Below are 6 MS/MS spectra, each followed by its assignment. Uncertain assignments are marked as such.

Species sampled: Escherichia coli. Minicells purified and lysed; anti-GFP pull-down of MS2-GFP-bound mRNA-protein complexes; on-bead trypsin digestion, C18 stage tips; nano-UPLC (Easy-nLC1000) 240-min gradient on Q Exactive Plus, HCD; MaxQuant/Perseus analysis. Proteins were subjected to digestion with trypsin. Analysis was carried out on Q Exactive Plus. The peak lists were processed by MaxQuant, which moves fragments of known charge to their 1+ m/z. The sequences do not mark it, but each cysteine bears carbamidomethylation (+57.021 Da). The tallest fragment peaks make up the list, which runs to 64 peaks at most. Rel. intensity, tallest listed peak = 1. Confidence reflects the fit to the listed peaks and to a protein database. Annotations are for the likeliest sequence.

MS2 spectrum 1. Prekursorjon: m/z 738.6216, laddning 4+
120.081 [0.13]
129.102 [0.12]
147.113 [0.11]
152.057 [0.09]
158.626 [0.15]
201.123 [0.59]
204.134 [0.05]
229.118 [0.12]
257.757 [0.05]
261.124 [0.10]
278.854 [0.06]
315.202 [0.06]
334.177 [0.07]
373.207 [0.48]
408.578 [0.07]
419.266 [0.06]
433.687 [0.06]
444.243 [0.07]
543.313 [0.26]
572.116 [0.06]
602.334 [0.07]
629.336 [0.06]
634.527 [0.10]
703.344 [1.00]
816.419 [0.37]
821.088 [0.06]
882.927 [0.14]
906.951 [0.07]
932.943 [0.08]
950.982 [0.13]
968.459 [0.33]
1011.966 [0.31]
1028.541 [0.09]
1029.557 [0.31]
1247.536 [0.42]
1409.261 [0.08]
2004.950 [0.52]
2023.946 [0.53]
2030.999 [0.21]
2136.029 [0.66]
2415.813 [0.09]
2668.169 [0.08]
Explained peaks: {"imm F": 120.081, "y_1-18": 129.102, "y_1": 147.113, "internal-SL": 201.123, "internal-PY": 261.124, "y_3": 373.207, "b_4": 444.243, "y_5": 543.313, "y_6": 703.344, "y_7": 816.419, "y_16-17^2": 906.951, "b_16^2": 932.943, "y_17^2": 950.982, "b_17^2": 968.459, "b_18^2": 1011.966, "b_18-18": 2004.950, "b_19": 2136.029}
Likeliest peptide: LKSDPYAFEAQMRPETASLICGLPEK (fairly high)
Calculated monoisotopic mass: 2950.4569 Da
Error: +0.1 ppm
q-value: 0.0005

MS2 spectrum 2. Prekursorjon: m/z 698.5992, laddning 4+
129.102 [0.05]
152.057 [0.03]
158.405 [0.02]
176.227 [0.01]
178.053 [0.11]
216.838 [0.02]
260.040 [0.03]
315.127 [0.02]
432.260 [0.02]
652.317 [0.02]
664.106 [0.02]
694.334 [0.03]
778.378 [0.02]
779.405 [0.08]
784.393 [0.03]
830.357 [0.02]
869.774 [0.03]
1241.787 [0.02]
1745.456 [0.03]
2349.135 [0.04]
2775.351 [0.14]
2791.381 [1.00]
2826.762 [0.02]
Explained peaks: {"b_3": 315.127, "y_4": 432.260, "precursor-17^4": 694.334, "y_7": 779.405, "y_21": 2349.135, "precursor": 2791.381}
Likeliest peptide: NAEKSPVNHNVDHEEIAKFEAVASR (low)

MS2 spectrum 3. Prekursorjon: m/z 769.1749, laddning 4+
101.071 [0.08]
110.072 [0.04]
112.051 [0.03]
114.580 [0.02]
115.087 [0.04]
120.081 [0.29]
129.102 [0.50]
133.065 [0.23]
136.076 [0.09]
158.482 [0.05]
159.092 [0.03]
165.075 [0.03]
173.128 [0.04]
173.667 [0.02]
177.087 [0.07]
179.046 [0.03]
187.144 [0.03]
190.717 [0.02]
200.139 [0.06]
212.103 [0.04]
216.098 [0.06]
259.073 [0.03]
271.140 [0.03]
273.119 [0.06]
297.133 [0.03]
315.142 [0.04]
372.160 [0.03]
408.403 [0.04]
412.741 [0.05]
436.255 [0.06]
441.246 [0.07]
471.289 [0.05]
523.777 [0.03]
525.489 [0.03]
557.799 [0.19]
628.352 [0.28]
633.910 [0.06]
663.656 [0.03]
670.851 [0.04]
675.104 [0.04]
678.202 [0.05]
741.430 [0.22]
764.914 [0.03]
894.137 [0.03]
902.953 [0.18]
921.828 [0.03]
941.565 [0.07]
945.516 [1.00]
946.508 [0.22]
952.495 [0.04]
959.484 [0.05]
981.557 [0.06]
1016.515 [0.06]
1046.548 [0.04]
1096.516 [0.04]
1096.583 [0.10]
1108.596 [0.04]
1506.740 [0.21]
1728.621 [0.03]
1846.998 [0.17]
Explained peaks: {"imm F": 120.081, "y_1-18": 129.102, "y_2-18": 200.139, "internal-PN": 212.103, "internal-NT": 216.098, "internal-TGN": 273.119, "b_8-18^2": 412.741, "y_4": 436.255, "b_9-18^2": 441.246, "y_10^2": 523.777, "b_11^2": 557.799, "b_6": 628.352, "b_7": 741.430, "precursor-17^4": 764.914, "y_9": 945.516, "y_10": 1046.548, "b_11-18": 1096.583, "y_14": 1506.740, "y_17": 1846.998}
Likeliest peptide: KM(ox)APALLTGNTIVIKPSEFTPNNAIAFAK (fairly high)
Calculated monoisotopic mass: 3072.6682 Da
Error: +0.8 ppm
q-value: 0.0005

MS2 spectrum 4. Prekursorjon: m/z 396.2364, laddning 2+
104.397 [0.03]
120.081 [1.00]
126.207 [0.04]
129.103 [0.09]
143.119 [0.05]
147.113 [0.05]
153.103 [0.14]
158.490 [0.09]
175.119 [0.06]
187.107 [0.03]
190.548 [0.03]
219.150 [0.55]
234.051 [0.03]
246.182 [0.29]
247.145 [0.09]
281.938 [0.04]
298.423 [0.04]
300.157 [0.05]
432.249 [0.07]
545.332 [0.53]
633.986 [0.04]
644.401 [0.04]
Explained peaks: {"imm F": 120.081, "y_1-18": 129.103, "y_1": 147.113, "a_2": 219.150, "y_2": 246.182, "b_2": 247.145, "internal-LAD": 300.157, "y_4": 432.249, "y_5": 545.332, "y_6": 644.401}
Likeliest peptide: FVLADVK (high)
Calculated monoisotopic mass: 790.4589 Da
Error: -0.8 ppm
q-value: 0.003

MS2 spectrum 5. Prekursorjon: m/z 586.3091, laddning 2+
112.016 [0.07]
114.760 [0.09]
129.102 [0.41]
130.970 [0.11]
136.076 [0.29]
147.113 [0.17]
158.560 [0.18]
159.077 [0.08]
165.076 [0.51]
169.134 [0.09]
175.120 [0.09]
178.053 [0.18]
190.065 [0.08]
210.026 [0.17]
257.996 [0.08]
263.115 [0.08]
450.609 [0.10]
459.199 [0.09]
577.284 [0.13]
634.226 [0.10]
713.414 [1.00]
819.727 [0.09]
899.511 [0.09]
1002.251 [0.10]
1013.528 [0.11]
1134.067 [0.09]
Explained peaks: {"y_1-18": 129.102, "y_1": 147.113, "b_2": 159.077, "b_5": 459.199, "y_7": 713.414, "y_8": 899.511, "y_10": 1013.528}
Likeliest peptide: GTGGWGGPLELK (fairly high)
Calculated monoisotopic mass: 1170.6033 Da
Error: +0.3 ppm
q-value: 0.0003

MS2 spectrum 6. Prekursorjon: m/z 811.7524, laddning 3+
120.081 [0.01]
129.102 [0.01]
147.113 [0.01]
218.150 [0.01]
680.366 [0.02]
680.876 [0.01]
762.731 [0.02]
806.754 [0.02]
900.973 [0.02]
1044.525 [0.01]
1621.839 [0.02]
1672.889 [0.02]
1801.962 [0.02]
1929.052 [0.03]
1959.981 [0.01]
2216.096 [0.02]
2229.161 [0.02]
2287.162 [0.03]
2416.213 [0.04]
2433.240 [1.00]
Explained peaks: {"imm F": 120.081, "y_1-18": 129.102, "y_1": 147.113, "y_2": 218.150, "y_11^2": 680.366, "y_20^3": 762.731, "y_15^2": 900.973, "b_18^2": 1044.525, "y_14": 1672.889, "y_16": 1929.052, "b_19": 2216.096, "y_19": 2229.161, "b_20": 2287.162, "precursor": 2433.240}
Likeliest peptide: FGGNEKQALELPRELFEEQAK (fairly high)
Calculated monoisotopic mass: 2432.2336 Da
Error: +0.7 ppm
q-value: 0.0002